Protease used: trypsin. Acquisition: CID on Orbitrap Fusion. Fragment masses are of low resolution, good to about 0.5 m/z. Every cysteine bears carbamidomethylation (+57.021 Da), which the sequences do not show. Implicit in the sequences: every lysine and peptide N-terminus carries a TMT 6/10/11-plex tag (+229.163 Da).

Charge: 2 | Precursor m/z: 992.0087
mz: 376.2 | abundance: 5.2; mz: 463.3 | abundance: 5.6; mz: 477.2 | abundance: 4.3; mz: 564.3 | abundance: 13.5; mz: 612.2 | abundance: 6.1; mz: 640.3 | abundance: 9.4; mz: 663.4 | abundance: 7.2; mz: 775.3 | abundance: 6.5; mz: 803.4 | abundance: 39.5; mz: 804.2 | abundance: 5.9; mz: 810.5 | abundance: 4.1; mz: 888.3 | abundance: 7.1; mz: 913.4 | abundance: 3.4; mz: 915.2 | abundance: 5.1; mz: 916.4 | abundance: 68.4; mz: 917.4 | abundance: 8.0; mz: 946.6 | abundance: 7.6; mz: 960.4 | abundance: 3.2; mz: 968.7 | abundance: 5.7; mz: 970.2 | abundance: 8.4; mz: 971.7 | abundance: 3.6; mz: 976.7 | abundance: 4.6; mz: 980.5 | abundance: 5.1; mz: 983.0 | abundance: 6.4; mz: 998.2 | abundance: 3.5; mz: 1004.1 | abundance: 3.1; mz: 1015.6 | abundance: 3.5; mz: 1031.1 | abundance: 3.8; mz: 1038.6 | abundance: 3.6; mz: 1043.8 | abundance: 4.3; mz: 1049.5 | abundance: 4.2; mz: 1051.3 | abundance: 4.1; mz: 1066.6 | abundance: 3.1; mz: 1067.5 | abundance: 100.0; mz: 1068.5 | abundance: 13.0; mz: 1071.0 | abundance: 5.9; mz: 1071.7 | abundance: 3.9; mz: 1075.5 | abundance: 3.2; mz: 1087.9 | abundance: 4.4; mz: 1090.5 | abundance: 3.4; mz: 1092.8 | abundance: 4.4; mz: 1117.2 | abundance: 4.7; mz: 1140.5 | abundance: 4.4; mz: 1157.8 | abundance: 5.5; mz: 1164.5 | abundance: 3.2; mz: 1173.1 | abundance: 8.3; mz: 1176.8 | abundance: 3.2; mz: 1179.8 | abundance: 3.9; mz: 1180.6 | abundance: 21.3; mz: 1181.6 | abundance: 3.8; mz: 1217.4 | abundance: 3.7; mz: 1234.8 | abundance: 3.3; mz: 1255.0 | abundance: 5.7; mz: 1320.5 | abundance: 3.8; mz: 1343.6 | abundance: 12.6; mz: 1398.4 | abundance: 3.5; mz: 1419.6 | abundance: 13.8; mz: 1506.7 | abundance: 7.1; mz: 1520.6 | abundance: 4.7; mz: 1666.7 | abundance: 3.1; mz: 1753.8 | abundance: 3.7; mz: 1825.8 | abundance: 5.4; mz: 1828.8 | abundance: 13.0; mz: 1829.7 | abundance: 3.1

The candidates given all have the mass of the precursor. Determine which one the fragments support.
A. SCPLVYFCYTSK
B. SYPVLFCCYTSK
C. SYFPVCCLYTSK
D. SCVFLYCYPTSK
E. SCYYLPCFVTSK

The answer is E. Matched b and y ions by option: 8 for A, 6 for B, 7 for C, 8 for D and 19 for E.

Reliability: 0.99
Peak labels: y1 376.2, y2 463.3, b2 477.2, y3 564.3, a3 612.2, b3 640.3, y4 663.4, a4 775.3, b4 803.4, b4 M+1 804.2, y5 810.5, a5 888.3, b5 916.4, b5 M+1 917.4, p-H2O 2+ 983.0, y7-H2O 1049.5, y7 1067.5, y7 M+1 1068.5, y8 1180.6, y8 M+1 1181.6, b8 1320.5, y9 1343.6, b9 1419.6, y10 1506.7, b10 1520.6, y11 1666.7